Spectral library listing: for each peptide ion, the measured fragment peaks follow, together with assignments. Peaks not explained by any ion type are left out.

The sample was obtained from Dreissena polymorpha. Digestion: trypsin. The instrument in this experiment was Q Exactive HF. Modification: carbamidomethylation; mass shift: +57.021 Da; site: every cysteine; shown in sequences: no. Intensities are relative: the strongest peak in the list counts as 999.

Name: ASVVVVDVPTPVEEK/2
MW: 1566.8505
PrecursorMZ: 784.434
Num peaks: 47
129.10 396 y1-H2O
130.09 61 y1-NH3
141.07 40 b2-H2O
147.11 109 y1
159.08 45 b2
169.13 53 internal-VP-CO
171.11 55 internal-PT-CO
171.15 227 internal-VV-CO
181.10 46 internal-PT-H2O
187.11 35 internal-SV
197.13 118 internal-VP
199.11 94 internal-PT
199.14 216 internal-VV
230.15 35 a3
240.13 999 b3-H2O
258.14 604 b3
268.16 61 internal-SVV-H2O
276.15 65 y2
286.17 95 internal-SVV
298.18 40 internal-VPT
298.21 54 internal-VVV
314.17 206 internal-VVD
326.17 152 internal-PVE
329.22 238 a4
339.20 236 b4-H2O
357.21 614 b4
385.24 119 internal-SVVV
387.19 126 y3-H2O
395.23 63 internal-VPTP
405.20 54 y3
428.29 62 a5
438.27 141 b5-H2O
455.22 68 internal-PVEE
456.28 178 b5
504.27 40 y4
524.27 51 internal-PTPVE
583.31 105 y5-H2O
601.32 928 y5
653.31 68 internal-PTPVEE
702.37 57 y6
781.41 115 y7-H2O
799.42 975 y7
898.49 345 y8
1013.52 325 y9
1112.59 461 y10
1211.65 291 y11
1310.72 46 y12
Conf.: very high

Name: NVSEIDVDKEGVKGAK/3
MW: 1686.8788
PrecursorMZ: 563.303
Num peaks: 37
129.10 372 y1-H2O
130.09 126 y1-NH3
147.11 181 y1
169.10 243 internal-VS-H2O
186.12 999 a2
187.11 71 internal-VS
189.09 161 internal-SE-CO
197.09 27 b2-NH3
214.12 161 b2
217.08 361 internal-SE
218.15 18 y2
229.12 57 internal-ID
244.13 70 internal-DK
257.16 26 y3-H2O
258.14 50 y3-NH3
275.17 208 y3
284.12 76 b3-NH3
330.17 24 internal-SEI
403.27 86 y4
408.75 51 y8^2
445.19 118 internal-SEID
466.26 24 y9^2
515.80 89 y10^2
559.36 132 y6
573.31 150 y11^2
629.85 172 y12^2
670.39 43 y7-H2O
685.37 25 y13-H2O^2
688.40 135 y7
694.37 53 y13^2
728.89 51 y14-H2O^2
737.89 446 y14^2
816.50 134 y8
931.52 192 y9
1030.59 88 y10
1145.61 180 y11
1258.69 65 y12
Conf.: very high

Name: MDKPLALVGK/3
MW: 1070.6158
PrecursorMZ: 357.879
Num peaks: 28
84.08 532 immonium K-NH3
86.10 999 immonium L/I
104.05 556 immonium M
129.10 962 y1-H2O
130.09 197 y1-NH3
147.11 289 y1
157.13 95 internal-LA-CO
183.15 130 internal-PL-CO
185.13 79 internal-LA
185.16 73 internal-LV-CO
186.12 120 y2-H2O
187.11 50 y2-NH3
204.13 551 y2
211.14 81 internal-PL
213.16 17 internal-LV
226.16 30 internal-KP
244.13 27 internal-DK
244.17 64 y5^2
282.18 197 internal-PLA
303.20 273 y3
349.23 71 y7^2
395.27 130 internal-PLAL
416.29 126 y4
487.32 121 y5
494.33 27 internal-PLALV
600.40 29 y6
656.34 23 b6
697.46 155 y7
Conf.: very high

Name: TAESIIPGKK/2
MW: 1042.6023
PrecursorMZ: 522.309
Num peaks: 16
74.06 232 a1
84.04 145 immonium E-H2O
84.08 740 immonium K-NH3
86.10 573 immonium L/I
102.06 129 immonium E
129.10 792 y1-H2O
130.09 133 y1-NH3
145.10 878 a2
147.11 135 y1
173.09 673 b2
186.12 70 internal-GK
283.18 291 internal-PGK
429.28 999 y4
542.36 236 y5
742.48 204 y7
871.52 95 y8
Conf.: very high

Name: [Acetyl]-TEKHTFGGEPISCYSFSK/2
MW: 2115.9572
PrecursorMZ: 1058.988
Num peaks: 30
147.11 84 y1
234.15 432 y2
239.11 261 internal-HT
255.10 83 b2-H2O
298.18 121 internal-PIS
381.21 315 y3
411.13 72 internal-SCY
468.24 452 y4
520.25 999 b4-H2O
621.29 269 b5-H2O
631.31 266 y5
639.30 257 b5
768.37 123 b6-H2O
773.33 105 y6-H2O
786.37 92 b6
791.34 118 y6
825.39 80 b7-H2O
850.38 125 y15-NH3^2
878.37 438 y7
1011.46 116 b9-H2O
1029.46 400 b9
1049.98 231 p-H2O^2
1088.51 834 y9
1239.61 91 b11
1274.56 219 y11
1331.60 368 y12
1478.67 424 y13
1579.71 412 y14
1716.75 129 y15
1717.76 243 y15 iso1
Conf.: very high

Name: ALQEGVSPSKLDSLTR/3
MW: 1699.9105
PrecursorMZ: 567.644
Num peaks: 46
129.10 862 internal-GV-CO
157.10 186 internal-GV
157.13 999 a2
158.09 68 y1-NH3
169.10 122 internal-VS-H2O
175.12 601 y1
185.09 140 internal-SP
185.13 303 b2
187.07 97 internal-EG
187.11 64 internal-VS
187.15 70 internal-LT-CO
215.14 65 internal-LT
216.13 120 internal-SK
226.12 63 internal-GVS-H2O
230.11 90 internal-QE-CO
240.10 84 internal-QE-H2O
242.15 75 internal-LQ
244.13 91 internal-GVS
258.11 141 internal-QE
259.14 60 y2-NH3
313.19 206 b3
315.13 116 internal-QEG
389.25 115 y3
400.22 69 internal-SPSK
416.75 78 y7^2
460.26 148 y8^2
476.28 503 y4
500.27 128 y9-NH3^2
508.79 547 y9^2
543.31 75 y10-H2O^2
552.31 536 y10^2
591.31 461 y5
630.35 209 y12^2
685.87 130 y13-H2O^2
686.38 85 y6-H2O
694.87 181 y13^2
704.39 581 y6
749.90 134 y14-H2O^2
750.39 254 y14-NH3^2
758.91 79 y14^2
759.41 80 y14^2 iso1
832.49 216 y7
919.52 342 y8
1016.57 813 y9
1103.61 473 y10
1259.70 81 y12
Conf.: very high